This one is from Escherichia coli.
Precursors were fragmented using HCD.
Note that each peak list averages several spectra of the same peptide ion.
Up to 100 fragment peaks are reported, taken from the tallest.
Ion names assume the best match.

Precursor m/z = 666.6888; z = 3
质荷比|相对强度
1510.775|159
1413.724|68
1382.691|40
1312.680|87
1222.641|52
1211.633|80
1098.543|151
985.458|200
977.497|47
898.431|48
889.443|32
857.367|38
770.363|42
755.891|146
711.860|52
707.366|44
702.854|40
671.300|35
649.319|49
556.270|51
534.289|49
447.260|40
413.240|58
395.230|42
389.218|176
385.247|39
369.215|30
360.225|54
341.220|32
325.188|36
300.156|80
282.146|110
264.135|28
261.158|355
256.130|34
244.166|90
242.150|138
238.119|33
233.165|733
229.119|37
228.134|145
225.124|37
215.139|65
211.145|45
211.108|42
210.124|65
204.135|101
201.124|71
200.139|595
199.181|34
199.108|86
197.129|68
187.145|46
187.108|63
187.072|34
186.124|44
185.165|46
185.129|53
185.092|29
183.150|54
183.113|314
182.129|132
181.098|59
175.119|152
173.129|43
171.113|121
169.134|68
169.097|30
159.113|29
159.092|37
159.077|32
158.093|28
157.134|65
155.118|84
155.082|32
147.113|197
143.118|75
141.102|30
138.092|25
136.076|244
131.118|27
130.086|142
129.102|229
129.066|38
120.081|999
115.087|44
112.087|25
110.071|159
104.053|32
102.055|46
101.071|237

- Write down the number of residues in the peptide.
  It has 19 residues.

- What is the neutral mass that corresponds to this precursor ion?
  First m/z − 1.00728, then × 3: 1997.045 Da.

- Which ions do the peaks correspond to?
  101.07: Q immonium, 120.08: F immonium, 129.10: y1-H2O, 130.09: y1-NH3, 147.11: y1, 169.13: internal VP-CO, 171.11: internal PT-CO, 173.13: internal LS-CO, 181.10: internal PT-H2O, 183.11: internal LS-H2O, 186.12: y2-H2O, 187.11: y2-NH3, 187.15: internal TL-CO, 197.13: internal VP, 199.11: internal PT, 200.14: internal QV-CO, 201.12: internal LS, 204.14: y2, 215.14: internal TL, 228.13: internal QV, 233.17: a2, 242.15: internal IQ, 261.16: b2, 282.15: internal PTT-H2O, 300.16: internal PTT, 325.19: internal QVP, 341.22: internal IQV, 360.23: y4, 389.22: b3, 413.24: internal PTTL, 447.26: y5, 534.29: y6, 671.30: y7, 707.37: y14 2+, 755.89: y15 2+, 770.36: y8, 898.43: y9, 985.46: y10, 1098.54: y11, 1211.63: y12, 1312.68: y13, 1413.72: y14, 1510.78: y15

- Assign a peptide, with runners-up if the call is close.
  FIQVPTTLLSQVDSSVGGK with a sodium ion in place of a proton (+21.982 Da) (unlocalised) - 99%

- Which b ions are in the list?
  b2 and b3.

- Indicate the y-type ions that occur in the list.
  y1, y2, y4, y5, y6, y7, y8, y9, y10, y11, y12, y13, y14 and y15.

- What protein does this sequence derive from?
  3-dehydroquinate synthase (aroB, P07639), residues 124 to 142.

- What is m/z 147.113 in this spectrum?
  m/z 147.113 is y1: the last residue (K), charge 1+.